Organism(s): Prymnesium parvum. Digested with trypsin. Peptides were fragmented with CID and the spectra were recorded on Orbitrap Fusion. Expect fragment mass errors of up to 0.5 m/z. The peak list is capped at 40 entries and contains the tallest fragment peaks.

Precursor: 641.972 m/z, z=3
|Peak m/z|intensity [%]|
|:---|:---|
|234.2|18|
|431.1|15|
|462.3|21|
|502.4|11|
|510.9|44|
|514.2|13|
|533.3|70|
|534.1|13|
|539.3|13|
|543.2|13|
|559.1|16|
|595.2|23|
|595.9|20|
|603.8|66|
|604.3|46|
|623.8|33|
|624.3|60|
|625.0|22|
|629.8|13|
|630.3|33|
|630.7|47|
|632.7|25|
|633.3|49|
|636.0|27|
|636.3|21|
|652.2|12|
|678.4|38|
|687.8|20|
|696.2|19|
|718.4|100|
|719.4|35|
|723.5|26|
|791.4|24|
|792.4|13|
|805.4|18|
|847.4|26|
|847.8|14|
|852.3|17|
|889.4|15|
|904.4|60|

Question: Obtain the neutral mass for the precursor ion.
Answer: Using (m/z − 1.00728) × 3, the mass is 1922.894 Da.

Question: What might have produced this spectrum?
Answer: GVDVHAVNNNGENAADLSK (confidence 99%)

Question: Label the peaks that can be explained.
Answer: 234.2 = y2, 462.3 = y4, 510.9 = b10++, 533.3 = y5, 539.3 = b11++, 603.8 = b12++, 604.3 = y6, 623.8 = y12++, 636.0 = precursor-H2O+++, 678.4 = b7, 696.2 = b14++, 718.4 = y7, 719.4 = y7 13C, 847.4 = y8, 889.4 = b18++ or b9-NH3, 904.4 = y9

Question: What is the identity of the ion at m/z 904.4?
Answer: That peak, m/z 904.4, is y9: the last 9 residues (GENAADLSK), charge 1+.

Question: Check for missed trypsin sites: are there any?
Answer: Count: 0.